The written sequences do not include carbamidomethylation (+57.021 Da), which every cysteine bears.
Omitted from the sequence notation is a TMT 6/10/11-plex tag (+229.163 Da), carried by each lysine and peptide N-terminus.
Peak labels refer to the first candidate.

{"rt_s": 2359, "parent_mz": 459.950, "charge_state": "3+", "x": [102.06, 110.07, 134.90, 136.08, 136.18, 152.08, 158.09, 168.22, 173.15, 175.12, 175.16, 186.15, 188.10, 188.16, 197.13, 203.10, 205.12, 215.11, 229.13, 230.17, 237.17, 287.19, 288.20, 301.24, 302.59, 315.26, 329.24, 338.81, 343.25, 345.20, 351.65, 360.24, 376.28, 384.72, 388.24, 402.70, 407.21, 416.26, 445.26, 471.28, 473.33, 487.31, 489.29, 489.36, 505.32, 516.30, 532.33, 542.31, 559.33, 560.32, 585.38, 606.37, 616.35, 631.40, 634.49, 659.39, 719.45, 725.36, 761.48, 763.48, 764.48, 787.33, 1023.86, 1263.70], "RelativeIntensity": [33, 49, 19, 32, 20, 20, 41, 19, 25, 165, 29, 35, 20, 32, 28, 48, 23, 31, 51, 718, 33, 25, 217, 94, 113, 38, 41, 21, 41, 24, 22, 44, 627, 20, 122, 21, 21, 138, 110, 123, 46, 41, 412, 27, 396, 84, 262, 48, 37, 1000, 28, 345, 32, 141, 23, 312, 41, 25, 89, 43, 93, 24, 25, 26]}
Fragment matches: y1 at 376.28; y2 at 505.32; y3 at 606.37; y4 at 719.45; b1 at 287.19; b2 at 388.24; b3 at 489.29; b4 at 560.32; b5 at 659.39; y2-H2O at 487.31; b3-H2O at 471.28; b4-H2O at 542.31; a2 at 360.24; a4 at 532.33; a5 at 631.40; internal-TT at 203.10; imm. E at 102.06; cleaved tag at 230.17
Proposed peptide: GTTAVLTEK
Probability correct: 99%
Mods: only the fixed ones | Elemental formula: C55[13C]8H110N12[15N]2O19 | Bonds covered: 8 of 8 | Species: Mus musculus | Observed mass: 1376.828 Da | Order not shown by the fragments: none

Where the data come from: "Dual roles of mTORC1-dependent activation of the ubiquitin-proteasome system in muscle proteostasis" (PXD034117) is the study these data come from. Sampled organism(s): Mus musculus. The sample: material: skeletal muscle. Peptides were produced with trypsin as the protease. MS instrument: Q Exactive HF.